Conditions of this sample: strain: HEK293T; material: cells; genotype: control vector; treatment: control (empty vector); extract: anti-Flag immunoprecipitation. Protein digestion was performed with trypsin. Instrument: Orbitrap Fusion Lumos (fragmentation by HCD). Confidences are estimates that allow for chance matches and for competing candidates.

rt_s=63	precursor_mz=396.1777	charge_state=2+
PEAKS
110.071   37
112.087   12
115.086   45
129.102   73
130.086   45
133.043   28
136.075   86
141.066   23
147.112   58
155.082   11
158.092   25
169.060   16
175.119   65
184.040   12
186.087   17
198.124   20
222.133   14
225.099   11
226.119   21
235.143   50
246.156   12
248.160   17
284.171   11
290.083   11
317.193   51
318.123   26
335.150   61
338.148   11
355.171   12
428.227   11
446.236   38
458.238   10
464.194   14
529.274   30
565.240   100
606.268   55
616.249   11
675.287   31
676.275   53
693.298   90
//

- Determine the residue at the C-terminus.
  Residue: arginine (R).

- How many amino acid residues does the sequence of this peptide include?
  Length: 7 residues.

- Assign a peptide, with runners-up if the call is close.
  ANC[+57.0215]EAAR 0.99

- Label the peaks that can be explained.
  imm. R-NH3 112.087, imm. C(cam) 133.043, a2 158.092, b2-NH3 169.060, y1 175.119, b2 186.087, y2 246.156, y3 317.193, a3 318.123, y4-H2O 428.227, y4 446.236, y5 606.268